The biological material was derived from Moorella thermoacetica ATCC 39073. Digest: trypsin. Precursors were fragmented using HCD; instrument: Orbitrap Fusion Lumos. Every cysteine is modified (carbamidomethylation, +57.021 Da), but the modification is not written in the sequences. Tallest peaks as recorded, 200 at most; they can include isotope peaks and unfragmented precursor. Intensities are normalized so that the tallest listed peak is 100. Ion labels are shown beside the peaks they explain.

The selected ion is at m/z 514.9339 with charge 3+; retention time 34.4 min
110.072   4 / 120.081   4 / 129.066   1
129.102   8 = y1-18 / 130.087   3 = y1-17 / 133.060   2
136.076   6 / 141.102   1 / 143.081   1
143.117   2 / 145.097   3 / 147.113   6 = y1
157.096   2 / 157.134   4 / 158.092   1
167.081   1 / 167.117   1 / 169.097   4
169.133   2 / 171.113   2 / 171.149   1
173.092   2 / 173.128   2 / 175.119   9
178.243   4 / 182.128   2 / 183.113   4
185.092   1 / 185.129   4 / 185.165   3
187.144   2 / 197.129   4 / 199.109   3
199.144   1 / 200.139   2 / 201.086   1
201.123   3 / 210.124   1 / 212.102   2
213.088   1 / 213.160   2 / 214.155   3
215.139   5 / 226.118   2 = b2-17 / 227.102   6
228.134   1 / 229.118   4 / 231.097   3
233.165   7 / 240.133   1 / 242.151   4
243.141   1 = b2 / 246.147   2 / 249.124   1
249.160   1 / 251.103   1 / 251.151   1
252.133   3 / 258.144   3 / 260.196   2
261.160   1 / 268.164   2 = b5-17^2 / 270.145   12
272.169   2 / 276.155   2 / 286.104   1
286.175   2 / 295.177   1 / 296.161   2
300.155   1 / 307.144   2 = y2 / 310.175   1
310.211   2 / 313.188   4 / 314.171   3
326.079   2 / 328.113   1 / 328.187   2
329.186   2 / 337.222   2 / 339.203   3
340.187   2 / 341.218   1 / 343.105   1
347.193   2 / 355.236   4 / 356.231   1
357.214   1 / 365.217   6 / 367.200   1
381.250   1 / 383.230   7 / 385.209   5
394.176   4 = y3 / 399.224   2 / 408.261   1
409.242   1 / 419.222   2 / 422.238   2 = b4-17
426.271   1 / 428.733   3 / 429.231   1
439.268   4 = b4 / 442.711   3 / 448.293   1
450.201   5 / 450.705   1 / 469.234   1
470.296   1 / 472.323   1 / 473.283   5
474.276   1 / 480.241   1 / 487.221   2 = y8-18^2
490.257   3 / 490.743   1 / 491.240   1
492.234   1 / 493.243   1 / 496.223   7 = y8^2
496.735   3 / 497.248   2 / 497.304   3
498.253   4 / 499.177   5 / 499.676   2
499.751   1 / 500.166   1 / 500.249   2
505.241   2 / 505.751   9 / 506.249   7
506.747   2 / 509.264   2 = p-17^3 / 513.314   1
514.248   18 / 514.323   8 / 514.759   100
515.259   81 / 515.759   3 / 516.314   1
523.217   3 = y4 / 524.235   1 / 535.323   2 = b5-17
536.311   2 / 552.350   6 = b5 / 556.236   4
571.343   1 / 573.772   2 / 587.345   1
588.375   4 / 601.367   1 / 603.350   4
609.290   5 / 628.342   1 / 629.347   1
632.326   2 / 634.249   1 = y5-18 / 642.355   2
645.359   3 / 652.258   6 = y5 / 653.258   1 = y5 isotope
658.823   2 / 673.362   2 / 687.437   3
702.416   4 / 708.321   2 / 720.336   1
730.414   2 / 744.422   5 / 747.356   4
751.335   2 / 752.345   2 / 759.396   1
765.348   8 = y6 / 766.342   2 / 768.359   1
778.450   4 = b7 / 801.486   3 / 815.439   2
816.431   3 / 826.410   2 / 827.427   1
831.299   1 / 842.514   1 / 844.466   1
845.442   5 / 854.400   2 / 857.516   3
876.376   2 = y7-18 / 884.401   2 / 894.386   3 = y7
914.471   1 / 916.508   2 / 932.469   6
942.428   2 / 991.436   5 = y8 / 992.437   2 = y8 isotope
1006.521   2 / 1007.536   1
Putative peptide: NKPVIPEIEESCK
Estimated probability: 0.99
Modifications: only the fixed ones
Calculated monoisotopic mass: 1541.7759 Da
Mass error: +2.5 ppm
Explained intensity: 12%
Cleavages seen: 10 of 12
Neutral mass: 1541.780 Da
Stretches of unproven order: N1-K2, P3-V4